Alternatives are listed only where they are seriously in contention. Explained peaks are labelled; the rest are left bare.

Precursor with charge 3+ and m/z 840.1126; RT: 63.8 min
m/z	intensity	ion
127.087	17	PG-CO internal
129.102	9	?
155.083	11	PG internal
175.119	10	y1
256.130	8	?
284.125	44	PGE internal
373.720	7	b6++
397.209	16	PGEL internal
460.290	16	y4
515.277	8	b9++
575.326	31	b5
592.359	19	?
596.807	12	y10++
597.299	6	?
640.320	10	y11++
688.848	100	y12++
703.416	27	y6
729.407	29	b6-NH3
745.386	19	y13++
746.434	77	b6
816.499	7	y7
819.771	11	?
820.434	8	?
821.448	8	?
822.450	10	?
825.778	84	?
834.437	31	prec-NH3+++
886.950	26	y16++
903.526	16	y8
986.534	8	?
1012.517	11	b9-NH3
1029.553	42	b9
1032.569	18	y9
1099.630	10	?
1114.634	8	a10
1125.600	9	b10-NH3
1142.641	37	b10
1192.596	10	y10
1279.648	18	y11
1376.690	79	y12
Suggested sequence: RYAALK(+43.01)PGELPSC(+57.02)ESLKDTIAR, 85%; else anything else, 15%
Formula: C108H180N32O35S
Precursor error: +6.0 ppm
Share of listed intensity explained: 81%
Bond coverage: 12 of 21
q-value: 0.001
Taxon: Pogona vitticeps
Residues the ladder does not order: R1-L5, P7-E9, K17-D18, T19-A21

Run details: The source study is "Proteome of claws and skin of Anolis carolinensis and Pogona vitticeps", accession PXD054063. Organisms in this study: Anolis carolinensis and Pogona vitticeps. Sample details: material: back skin. Protein digestion was performed with trypsin. Spectra were acquired by HCD fragmentation; the instrument was Orbitrap Exploris 480.